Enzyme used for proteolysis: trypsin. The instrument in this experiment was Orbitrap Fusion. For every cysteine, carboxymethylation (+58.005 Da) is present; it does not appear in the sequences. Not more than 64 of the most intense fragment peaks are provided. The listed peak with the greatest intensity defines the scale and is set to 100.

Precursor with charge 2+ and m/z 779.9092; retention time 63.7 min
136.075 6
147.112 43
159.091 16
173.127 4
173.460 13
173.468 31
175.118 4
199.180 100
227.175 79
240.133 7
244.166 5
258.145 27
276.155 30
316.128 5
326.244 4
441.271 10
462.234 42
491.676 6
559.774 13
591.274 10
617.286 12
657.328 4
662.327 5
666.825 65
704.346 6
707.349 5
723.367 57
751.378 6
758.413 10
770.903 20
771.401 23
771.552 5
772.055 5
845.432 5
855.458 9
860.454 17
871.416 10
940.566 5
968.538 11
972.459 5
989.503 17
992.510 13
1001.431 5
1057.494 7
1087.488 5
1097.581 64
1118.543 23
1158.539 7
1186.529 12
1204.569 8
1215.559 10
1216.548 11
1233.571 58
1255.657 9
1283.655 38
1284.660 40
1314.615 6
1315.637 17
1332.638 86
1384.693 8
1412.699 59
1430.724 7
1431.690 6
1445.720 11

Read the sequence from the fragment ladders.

Precursor neutral mass is 1557.804 Da (m/z 779.9092, charge state 2+).

The y-ion series, read from the C-terminus, with a start of 19.018 (water plus a proton):
y1 147.112: +128.094 = K
y2 276.155: +129.043 = E
y3 462.234: +186.079 = W
y4 591.274: +129.040 = E
y6 860.454: +269.180 = a gap that fits L/I + R (order open)
y7 989.503: +129.049 = E
y8 1118.543: +129.040 = E
y9 1233.571: +115.028 = D
y10 1332.638: +99.067 = V
y11 1445.720: +113.082 = L/I
Remainder from the last y ion to MH+: 113.09 = L/I

b series, read from the N-terminus, starting from a proton (1.007):
b2 227.175: +226.168 = maybe L/I + L/I
b3 326.244: +99.069 = V
b4 441.271: +115.027 = D
b(n) 855.458: +414.187 = a gap (residues unknown)
b(n) 968.538: +113.080 = L/I
b(n) 1097.581: +129.043 = E
b(n) 1283.655: +186.074 = W
b(n) 1412.699: +129.044 = E
The last b ion falls 128.10 short of MH+ minus water, which corresponds to K

From b 855.458, y 860.454 and the neutral mass: 156.09 = R

Matched peptide: ILVDEERLEWEK. Calculated mass: 1557.804 Da. The ladders do not distinguish L from I.

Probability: 0.99
Ions assigned:
y1: 147.112
y2: 276.155
y3: 462.234
y4: 591.274
y6: 860.454
y7: 989.503
y8: 1118.543
y8(2+): 559.774
y9: 1233.571
y9(2+): 617.286
y10: 1332.638
y10(2+): 666.825
y11: 1445.720
y11(2+): 723.367
b2: 227.175
b3: 326.244
b4: 441.271
b7: 855.458
b8: 968.538
b9: 1097.581
b10: 1283.655
b11: 1412.699
y2-H2O: 258.145
y9-H2O: 1215.559
y9-NH3: 1216.548
y10-H2O: 1314.615
a2: 199.180
a10: 1255.657
p-H2O(2+): 770.903
p-NH3(2+): 771.401
internal EW: 316.128
immonium W: 159.091
b10 iso1: 1284.660